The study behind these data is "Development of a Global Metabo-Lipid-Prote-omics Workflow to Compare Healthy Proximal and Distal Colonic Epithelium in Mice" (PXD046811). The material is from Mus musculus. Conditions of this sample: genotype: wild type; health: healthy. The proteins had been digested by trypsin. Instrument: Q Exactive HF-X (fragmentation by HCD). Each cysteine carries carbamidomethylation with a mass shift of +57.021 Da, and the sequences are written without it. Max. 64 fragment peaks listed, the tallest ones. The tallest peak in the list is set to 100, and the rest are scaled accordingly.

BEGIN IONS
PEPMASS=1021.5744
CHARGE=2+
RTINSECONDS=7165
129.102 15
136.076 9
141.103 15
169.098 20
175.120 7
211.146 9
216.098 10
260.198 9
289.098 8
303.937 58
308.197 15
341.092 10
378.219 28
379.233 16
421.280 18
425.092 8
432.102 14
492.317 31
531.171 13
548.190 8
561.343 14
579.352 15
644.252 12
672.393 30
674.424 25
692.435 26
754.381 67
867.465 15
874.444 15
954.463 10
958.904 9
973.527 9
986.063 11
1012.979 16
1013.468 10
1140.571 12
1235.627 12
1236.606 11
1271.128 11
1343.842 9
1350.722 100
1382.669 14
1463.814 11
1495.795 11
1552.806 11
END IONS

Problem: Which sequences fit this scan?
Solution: APPLLSLPLCILPPGSGSPR
Posterior probability: 99%

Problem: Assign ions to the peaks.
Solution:
175.12,y1
754.38,y8
867.47,y9
1140.57,y11
1350.72,y13
1463.81,y14
986.06,y19^2
169.10,b2
379.23,b4
492.32,b5
579.35,b6
692.44,b7
561.34,b6-H2O
674.42,b7-H2O
141.10,a2
211.15,internal-PL
308.20,internal-PPL
421.28,internal-PPLL